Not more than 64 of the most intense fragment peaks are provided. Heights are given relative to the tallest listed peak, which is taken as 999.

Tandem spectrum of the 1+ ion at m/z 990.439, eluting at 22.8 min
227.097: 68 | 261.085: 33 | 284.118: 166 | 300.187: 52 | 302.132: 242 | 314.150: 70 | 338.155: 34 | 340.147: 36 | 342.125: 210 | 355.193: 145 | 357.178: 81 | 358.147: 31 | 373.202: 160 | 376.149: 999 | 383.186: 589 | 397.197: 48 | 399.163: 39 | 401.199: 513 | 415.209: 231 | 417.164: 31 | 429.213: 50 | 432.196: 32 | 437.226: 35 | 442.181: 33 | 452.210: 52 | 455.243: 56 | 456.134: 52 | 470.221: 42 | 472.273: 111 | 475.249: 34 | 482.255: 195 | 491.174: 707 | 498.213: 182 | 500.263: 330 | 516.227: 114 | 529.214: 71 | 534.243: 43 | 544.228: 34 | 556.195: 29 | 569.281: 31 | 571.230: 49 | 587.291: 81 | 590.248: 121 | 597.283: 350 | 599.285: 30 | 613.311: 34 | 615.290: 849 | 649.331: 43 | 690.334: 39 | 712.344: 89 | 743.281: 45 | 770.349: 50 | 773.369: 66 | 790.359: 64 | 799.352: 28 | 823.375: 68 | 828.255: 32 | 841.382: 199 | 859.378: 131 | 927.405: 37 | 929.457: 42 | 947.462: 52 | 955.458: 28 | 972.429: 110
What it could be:
* AETVVDPEM: high
Formula: C41H67N9O17S; Matched intensity: 74%; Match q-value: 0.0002; Order not shown by the fragments: A1-E2
What each peak is: y3 at 376.149 | y4 at 491.174 | y5 at 590.248 | y7 at 790.359 | b3 at 302.132 | b4 at 401.199 | b5 at 500.263 | b6 at 615.290 | b7 at 712.344 | b8 at 841.382 | y2-H2O at 261.085 | b4-H2O at 383.186 | b5-H2O at 482.255 | b6-H2O at 597.283 | b8-H2O at 823.375 | a4 at 373.202 | a5 at 472.273 | a6 at 587.291 | prec-H2O at 972.429 | int PE at 227.097 | int TVV at 300.187 | int DPE at 342.125 | int TVVD at 415.209

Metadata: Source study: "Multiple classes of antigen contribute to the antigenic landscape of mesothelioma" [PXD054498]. Sample origin: Homo sapiens. The sample: material: pleural effusion cells; clinical group: epithelioid malignant pleural mesothelioma; extract: HLA class I peptides (W6/32 immunoprecipitation). A protease was not used on the sample before the peptides were measured. Instrument | Bruker Daltonics timsTOF series.